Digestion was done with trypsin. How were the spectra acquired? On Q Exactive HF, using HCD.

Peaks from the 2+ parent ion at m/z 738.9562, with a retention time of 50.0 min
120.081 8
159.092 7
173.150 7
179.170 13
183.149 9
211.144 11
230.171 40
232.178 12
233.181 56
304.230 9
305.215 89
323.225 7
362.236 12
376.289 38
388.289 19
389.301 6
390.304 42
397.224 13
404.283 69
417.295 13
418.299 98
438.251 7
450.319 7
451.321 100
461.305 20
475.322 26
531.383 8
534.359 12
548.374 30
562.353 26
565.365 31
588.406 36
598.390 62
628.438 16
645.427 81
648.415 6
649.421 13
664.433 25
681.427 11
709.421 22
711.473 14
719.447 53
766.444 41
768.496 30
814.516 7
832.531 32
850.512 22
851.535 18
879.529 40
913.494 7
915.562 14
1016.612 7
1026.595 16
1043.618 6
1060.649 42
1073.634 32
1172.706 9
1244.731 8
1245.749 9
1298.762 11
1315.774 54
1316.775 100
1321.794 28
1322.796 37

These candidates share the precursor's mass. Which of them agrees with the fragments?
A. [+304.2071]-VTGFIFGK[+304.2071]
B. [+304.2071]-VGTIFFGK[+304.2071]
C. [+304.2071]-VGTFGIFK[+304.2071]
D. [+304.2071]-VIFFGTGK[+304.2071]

[+304.2071]-VGTFGIFK[+304.2071], option C. Matching b and y ions: 8 for A, 8 for B, 14 for C and 5 for D.

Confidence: 99%
Labelled peaks:
| m/z | ion |
|---|---|
| 120.081 | F immonium |
| 305.215 | intact tag |
| 376.289 | a1 |
| 404.283 | b1 |
| 451.321 | y1 |
| 461.305 | b2 |
| 534.359 | a3 |
| 562.353 | b3 |
| 598.390 | y2 |
| 681.427 | a4 |
| 709.421 | b4 |
| 711.473 | y3 |
| 766.444 | b5 |
| 768.496 | y4 |
| 851.535 | a6 |
| 879.529 | b6 |
| 915.562 | y5 |
| 1016.612 | y6 |
| 1026.595 | b7 |
| 1073.634 | y7 |